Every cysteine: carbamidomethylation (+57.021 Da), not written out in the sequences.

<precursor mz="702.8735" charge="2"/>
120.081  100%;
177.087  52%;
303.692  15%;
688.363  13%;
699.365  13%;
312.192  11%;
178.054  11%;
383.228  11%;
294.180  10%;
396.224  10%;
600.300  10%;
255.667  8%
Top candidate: AGLTAADVPLTAFTG, toss-up
Fragment matches: y2 (177.087), b7 (600.300), b8 (699.365), y7-H2O (688.363), b5-H2O (396.224), PLT-H2O internal (294.180), PLT internal (312.192), PLTA internal (383.228), Imm-F (120.081)

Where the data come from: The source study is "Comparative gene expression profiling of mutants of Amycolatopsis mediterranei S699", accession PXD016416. Species of origin: Amycolatopsis mediterranei S699. Conditions of this sample: material: cells. Proteins were cut into peptides with trypsin. What were the spectra measured on? Q Exactive.